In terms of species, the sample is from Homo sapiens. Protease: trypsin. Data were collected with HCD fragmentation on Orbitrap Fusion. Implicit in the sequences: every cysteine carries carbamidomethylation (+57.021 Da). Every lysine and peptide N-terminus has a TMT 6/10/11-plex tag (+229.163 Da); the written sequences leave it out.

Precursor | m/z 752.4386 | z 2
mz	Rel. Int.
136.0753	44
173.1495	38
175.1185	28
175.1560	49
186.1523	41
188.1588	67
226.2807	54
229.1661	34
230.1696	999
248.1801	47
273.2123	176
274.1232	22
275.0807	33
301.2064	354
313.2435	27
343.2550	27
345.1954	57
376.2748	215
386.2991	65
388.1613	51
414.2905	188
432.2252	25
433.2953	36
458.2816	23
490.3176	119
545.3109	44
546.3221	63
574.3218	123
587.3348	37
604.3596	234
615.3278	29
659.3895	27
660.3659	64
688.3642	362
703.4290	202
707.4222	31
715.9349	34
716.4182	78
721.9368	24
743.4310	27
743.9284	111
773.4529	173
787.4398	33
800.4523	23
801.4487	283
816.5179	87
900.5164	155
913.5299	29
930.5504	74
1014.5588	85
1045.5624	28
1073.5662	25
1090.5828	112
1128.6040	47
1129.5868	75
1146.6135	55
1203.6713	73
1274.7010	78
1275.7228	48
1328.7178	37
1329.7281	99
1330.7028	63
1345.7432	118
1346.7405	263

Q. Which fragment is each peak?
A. 376.2748 y1 +K; 490.3176 y2 +N; 604.3596 y3 +N; 703.4290 y4 +V; 816.5179 y5 +I; 930.5504 y6 +N; 1090.5828 y7 +C; 1203.6713 y8 +L; 301.2064 b1 +A; 414.2905 b2 +L; 574.3218 b3 +C; 688.3642 b4 +N; 801.4487 b5 +I; 900.5164 b6 +V; 1014.5588 b7 +N; 1128.6040 b8 +N; 587.3348 y3-NH3; 913.5299 y6-NH3; 1073.5662 y7-NH3; 273.2123 a1; 386.2991 a2; 546.3221 a3; 660.3659 a4; 773.4529 a5; 743.4310 prec-H2O++; 743.9284 prec-NH3++; 274.1232 internal LC; 275.0807 internal CN; 388.1613 internal LCN; 230.1696 whole tag

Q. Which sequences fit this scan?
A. ALCNIVNNK
Conf.: near certain

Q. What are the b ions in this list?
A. b1, b2, b3, b4, b5, b6, b7 and b8.

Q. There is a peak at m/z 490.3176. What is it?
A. The identity of the m/z 490.3176 peak is y2: the last 2 residues (NK), charge 1+.